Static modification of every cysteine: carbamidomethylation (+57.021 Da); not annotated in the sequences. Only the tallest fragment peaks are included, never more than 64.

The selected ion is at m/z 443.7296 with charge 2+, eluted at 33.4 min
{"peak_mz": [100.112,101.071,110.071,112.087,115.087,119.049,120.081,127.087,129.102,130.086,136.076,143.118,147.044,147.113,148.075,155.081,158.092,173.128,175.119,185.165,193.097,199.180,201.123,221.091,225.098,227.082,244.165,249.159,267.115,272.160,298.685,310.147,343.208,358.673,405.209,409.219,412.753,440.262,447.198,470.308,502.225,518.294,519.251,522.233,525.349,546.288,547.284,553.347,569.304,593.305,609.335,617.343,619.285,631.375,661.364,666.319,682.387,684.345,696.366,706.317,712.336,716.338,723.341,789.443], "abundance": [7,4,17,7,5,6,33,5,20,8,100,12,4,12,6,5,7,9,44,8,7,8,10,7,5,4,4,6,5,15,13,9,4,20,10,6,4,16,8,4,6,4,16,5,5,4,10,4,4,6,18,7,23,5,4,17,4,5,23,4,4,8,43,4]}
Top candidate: (fo)-FDRPPAR
Certainty: more likely than not
Not ruled out: GLPPSMER [less likely]
What each peak is for the leading candidate: [(175.119, "y1"), (120.081, "F immonium"), (440.262, "y4"), (298.685, "y5++"), (447.198, "b3"), (158.092, "y1-NH3"), (112.087, "R-NH3 immonium"), (148.075, "a1"), (684.345, "a6"), (343.208, "y3"), (712.336, "b6")]

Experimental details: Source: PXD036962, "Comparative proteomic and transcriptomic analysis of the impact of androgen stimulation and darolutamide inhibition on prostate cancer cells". The biological material was derived from Homo sapiens. Sample conditions: strain: VCaP; material: prostate cancer cell line. Peptides were produced with trypsin as the protease. Peptides were fragmented with HCD and the spectra were recorded on Q Exactive Plus.